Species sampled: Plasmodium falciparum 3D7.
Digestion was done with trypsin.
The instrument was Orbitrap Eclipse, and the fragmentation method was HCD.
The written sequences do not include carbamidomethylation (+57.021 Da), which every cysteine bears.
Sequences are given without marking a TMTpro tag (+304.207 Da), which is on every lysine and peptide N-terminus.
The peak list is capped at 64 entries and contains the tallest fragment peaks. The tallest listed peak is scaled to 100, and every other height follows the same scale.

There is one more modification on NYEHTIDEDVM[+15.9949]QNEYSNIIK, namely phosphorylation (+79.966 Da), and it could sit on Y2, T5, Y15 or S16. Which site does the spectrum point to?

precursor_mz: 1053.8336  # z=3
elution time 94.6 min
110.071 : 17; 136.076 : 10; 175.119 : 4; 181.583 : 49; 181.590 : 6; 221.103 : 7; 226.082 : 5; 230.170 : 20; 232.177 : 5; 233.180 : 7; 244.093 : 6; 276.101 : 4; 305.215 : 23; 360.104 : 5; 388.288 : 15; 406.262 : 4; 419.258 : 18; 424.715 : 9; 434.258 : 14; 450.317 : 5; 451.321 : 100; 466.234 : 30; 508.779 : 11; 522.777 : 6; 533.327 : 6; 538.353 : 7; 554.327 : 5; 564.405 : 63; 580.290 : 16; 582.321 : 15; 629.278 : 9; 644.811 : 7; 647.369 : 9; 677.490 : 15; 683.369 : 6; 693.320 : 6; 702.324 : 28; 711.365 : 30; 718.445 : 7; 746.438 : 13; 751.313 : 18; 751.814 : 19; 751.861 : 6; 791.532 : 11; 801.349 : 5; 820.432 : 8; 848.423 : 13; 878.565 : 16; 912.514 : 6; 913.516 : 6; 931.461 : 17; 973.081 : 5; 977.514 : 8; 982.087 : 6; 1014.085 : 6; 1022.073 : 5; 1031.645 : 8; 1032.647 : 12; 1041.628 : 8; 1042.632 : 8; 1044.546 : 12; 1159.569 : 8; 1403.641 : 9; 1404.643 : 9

A fit to b2 at 582.321, b3 at 711.365 and b4 at 848.423 is obtained with T5 and not with Y2. The signal assigned to b7++ at 629.278, b9++ at 751.313 and y6 at 1041.628 is compatible with T5 and not with Y15. Evidence: b7++ at 629.278, b9++ at 751.313 and y5 at 878.565. Fits T5. Does not fit S16. T5 is the modified position, so the peptide reads NYEHT[+79.9663]IDEDVM[+15.9949]QNEYSNIIK.

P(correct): 0.99
Ions assigned: 110.071 [imm. H]; 136.076 [imm. Y]; 226.082 [internal-NE-H2O]; 244.093 [internal-NE]; 276.101 [internal-M[+15.9949]Q]; 305.215 [intact tag]; 360.104 [internal-DED]; 419.258 [b1]; 424.715 [b4++]; 451.321 [y1]; 466.234 [b5-H3PO4++]; 522.777 [b6-H3PO4++]; 554.327 [a2]; 564.405 [y2]; 580.290 [b7-H3PO4++]; 582.321 [b2]; 629.278 [b7++]; 644.811 [b8-H3PO4++]; 677.490 [y3]; 683.369 [a3]; 702.324 [b9-H3PO4++]; 711.365 [b3]; 751.313 [b9++]; 751.814 [b9++ iso1]; 751.861 [b10-H3PO4++]; 791.532 [y4]; 820.432 [a4]; 848.423 [b4]; 878.565 [y5]; 931.461 [b5-H3PO4]; 1041.628 [y6]; 1042.632 [y6 iso1]; 1044.546 [b6-H3PO4]; 1159.569 [b7-H3PO4]; 1403.641 [b9-H3PO4]; 1404.643 [b9-H3PO4 iso1]